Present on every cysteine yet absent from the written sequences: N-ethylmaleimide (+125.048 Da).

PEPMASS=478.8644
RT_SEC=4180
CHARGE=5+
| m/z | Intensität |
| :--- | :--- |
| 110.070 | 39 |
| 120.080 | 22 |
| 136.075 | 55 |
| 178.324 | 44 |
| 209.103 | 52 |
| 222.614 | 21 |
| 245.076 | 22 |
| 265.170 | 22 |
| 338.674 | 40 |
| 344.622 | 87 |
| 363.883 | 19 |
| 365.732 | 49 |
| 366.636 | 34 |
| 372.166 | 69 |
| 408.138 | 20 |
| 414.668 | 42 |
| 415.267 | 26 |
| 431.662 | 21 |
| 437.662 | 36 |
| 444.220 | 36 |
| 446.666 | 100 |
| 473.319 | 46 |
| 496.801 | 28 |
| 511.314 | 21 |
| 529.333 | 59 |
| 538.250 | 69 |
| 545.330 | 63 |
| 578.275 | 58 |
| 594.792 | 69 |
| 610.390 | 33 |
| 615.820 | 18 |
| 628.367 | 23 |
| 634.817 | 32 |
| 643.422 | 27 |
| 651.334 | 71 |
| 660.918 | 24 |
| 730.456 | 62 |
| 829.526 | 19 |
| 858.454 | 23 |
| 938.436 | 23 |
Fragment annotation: 473.319 -> y4 | 643.422 -> y6 +GL | 730.456 -> y7 +S | 365.732 -> y7++ | 829.526 -> y8 +V | 415.267 -> y8++ | 496.801 -> y9++ +Y | 545.330 -> y10++ +P | 363.883 -> y10+++ | 444.220 -> b4 | 222.614 -> b4++ | 938.436 -> b8 | 538.250 -> b9++ +H | 594.792 -> b10++ +L | 651.334 -> b11++ +L | 209.103 -> internal AH | 372.166 -> internal YAH | 110.070 -> H immonium | 136.075 -> Y immonium
Peptide call: ATRDPYYAHLLPYVSGLGLRK
Confidence: 0.99
Calculated mass: 2389.2906 Da
Share of listed intensity explained: 52%
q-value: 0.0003
Precursor neutral mass: 2389.286 Da
Order taken from the database: A1-D4, P5-A8, G16-L17, G18-K21

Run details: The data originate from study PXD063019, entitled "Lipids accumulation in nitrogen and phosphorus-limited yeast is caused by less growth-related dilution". Organisms in this study: Yarrowia lipolytica and Rhodotorula toruloides. Sample details: strain: IFO0880; material: cells; method: label-free data-dependent acquisition, Orbitrap Fusion Lumos. Protein cleavage by trypsin. Dissociation method: HCD.